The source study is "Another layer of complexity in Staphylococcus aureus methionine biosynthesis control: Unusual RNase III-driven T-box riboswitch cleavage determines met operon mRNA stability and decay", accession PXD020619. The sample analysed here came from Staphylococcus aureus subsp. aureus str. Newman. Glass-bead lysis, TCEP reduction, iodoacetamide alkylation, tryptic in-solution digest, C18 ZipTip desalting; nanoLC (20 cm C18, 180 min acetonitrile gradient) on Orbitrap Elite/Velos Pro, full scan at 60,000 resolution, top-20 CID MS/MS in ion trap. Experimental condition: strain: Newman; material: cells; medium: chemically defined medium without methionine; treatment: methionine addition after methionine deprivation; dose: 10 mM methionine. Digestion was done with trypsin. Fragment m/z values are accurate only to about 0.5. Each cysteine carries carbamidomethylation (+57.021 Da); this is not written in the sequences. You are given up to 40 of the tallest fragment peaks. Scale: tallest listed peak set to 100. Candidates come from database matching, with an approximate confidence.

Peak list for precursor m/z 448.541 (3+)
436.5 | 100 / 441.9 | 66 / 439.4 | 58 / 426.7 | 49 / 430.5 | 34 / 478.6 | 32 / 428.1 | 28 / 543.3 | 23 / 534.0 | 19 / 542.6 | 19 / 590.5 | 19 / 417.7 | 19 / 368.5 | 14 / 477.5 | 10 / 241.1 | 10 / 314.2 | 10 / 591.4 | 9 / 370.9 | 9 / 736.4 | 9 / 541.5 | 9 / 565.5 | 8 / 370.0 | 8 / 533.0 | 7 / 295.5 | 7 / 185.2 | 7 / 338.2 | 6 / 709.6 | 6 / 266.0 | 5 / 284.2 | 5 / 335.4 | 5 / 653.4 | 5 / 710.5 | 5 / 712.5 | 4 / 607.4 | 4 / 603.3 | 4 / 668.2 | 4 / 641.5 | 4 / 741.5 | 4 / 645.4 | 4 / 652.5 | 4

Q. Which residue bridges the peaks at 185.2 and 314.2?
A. Peak-to-peak difference 129.0; matches glutamate (E), residue mass 129.0.

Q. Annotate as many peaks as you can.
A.
478.6	y7++
428.1	y6++
543.3	y8++
590.5	y4
241.1	b2-H2O
314.2	y2
591.4	y4 isotope
736.4	b6-H2O
185.2	y1

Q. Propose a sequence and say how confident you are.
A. EEETK[Label:13C(6)15N(2)]EFEER[Label:13C(6)15N(4)] (prob. 0.99)